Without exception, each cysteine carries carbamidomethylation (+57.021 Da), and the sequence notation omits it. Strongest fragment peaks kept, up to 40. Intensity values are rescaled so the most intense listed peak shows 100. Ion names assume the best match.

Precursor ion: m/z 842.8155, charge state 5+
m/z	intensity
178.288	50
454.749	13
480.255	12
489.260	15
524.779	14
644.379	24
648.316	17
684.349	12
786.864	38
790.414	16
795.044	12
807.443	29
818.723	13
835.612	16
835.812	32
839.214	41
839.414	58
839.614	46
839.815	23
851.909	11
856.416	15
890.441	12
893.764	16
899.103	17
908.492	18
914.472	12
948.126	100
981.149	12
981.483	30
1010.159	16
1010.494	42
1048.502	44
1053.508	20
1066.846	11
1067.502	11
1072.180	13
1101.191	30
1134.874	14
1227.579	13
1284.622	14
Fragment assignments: b8^2 (454.749), b9-H2O^2 (489.260), b10-H2O^2 (524.779), b6 (644.379), y5 (648.316), b13^2 (684.349), y13^2 (790.414), y19^3 (795.044), b7 (807.443), y20^3 (818.723), precursor-NH3^5 (839.214), precursor-NH3^5 iso1 (839.414), precursor-NH3^5 iso2 (839.614), precursor-NH3^5 iso3 (839.815), y21^3 (856.416), y7 (890.441), y22^3 (899.103), b8 (908.492), y15^2 (914.472), y23^3 (948.126), y24^3 (981.149), y24^3 iso1 (981.483), y25^3 (1010.159), y25^3 iso1 (1010.494), y26^3 (1048.502), y8 (1053.508), y27^3 (1072.180), y28^3 (1101.191), y29^3 (1134.874), y20^2 (1227.579)
Interpretation: TGKPIFYTSADSVFQIACHEETFGLDKLYELCEIAR with an M+1 precursor, probability 90%
Modifications: only the fixed ones; Species: Escherichia coli; Measured neutral mass: 4209.041 Da (M+1 peak); Stretches of unproven order: T1-F6, C18-E21, T22-F23, G24-L28, E30-L31, C32-R36

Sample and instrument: Organism(s): Escherichia coli. The study examines how the 30S ribosomal subunit is recruited to mRNAs by ribosomal protein bS1 and RNA polymerase, combining cryo-EM, single-molecule fluorescence and whole-cell cross-linking mass spectrometry. These runs are peptide size-exclusion fractions of one cross-linked E. coli sample enriched by RNA polymerase (RpoB) pull-down, each injected once or twice. For digestion, trypsin was used. These are HCD spectra acquired on Orbitrap Fusion Lumos.